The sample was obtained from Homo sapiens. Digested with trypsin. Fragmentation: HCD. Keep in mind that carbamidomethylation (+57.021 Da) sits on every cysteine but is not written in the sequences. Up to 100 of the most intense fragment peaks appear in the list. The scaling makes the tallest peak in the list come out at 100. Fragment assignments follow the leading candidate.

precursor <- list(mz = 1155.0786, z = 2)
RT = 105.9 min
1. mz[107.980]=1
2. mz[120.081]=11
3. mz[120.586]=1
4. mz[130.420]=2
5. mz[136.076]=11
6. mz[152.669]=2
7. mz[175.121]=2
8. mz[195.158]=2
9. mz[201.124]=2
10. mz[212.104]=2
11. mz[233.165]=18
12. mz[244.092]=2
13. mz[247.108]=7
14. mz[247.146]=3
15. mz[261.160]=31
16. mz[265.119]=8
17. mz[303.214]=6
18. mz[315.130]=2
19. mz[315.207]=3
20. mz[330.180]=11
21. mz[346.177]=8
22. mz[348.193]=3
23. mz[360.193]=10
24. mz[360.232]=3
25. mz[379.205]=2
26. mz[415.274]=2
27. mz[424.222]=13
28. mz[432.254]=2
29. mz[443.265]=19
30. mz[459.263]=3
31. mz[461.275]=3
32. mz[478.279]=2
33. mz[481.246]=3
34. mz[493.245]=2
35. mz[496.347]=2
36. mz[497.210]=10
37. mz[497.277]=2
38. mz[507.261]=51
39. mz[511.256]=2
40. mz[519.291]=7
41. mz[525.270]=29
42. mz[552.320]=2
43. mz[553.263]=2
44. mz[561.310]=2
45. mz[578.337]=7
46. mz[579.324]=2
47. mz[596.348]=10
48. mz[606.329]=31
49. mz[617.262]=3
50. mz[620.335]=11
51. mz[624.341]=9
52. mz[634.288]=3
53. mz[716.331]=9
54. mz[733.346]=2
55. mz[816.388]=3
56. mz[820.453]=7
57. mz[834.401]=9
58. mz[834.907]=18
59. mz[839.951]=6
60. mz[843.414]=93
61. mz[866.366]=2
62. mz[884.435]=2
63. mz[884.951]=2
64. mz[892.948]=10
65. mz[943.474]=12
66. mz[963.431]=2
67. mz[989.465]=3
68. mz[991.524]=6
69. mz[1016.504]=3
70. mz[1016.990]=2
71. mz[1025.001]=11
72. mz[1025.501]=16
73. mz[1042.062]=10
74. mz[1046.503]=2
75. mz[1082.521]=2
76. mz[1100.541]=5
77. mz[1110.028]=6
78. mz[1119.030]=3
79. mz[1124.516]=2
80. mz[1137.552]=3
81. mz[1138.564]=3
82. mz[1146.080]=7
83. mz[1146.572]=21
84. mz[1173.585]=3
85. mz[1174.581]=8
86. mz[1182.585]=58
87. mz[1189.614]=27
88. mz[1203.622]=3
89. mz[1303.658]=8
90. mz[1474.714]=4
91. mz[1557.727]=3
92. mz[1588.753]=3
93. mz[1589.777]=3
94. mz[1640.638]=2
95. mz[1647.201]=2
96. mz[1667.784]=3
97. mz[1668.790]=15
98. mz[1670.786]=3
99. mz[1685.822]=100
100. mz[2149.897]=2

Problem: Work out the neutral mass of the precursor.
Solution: Using (m/z − 1.00728) × 2, the mass is 2308.143 Da.

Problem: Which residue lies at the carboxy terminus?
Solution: That is lysine (K).

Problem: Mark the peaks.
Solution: 120.081 -> Imm-F, 136.076 -> Imm-Y, 201.124 -> internal-TV, 212.104 -> internal-PN, 233.165 -> a(2)+, 247.108 -> internal-YT-H2O, 261.160 -> b(2)+, 265.119 -> internal-YT, 303.214 -> y(2)+, 424.222 -> b(3)+, 432.254 -> y(3)+, 497.210 -> internal-PNGNN, 497.277 -> a(4)+, 507.261 -> b(4)-H2O+, 519.291 -> y(4)+, 525.270 -> b(4)+, 596.348 -> a(5)+, 606.329 -> b(5)-H2O+, 620.335 -> y(5)+, 624.341 -> b(5)+, 820.453 -> y(7)+, 834.401 -> y(16)-H2O++, 834.907 -> y(16)-NH3++, 843.414 -> y(16)++, 884.435 -> y(17)-NH3++, 892.948 -> y(17)++, 943.474 -> y(18)++, 989.465 -> b(9)-NH3+, 991.524 -> y(9)+, 1016.504 -> y(19)-NH3++, 1025.001 -> y(19)++, 1025.501 -> y(19)++ isotope, 1146.080 -> precursor-H2O++, 1146.572 -> precursor-NH3++, 1189.614 -> y(11)+, 1303.658 -> y(12)+, 1474.714 -> y(14)+, 1588.753 -> y(15)+, 1668.790 -> y(16)-NH3+, 1685.822 -> y(16)+

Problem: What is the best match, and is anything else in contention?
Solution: FLYTVPNGNNPTGNSLTSERK - confident

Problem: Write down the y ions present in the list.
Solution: y2, y3, y4, y5, y7, y9, y11, y12, y14, y15, y16, y17, y18 and y19.

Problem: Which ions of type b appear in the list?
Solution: b2, b3, b4 and b5.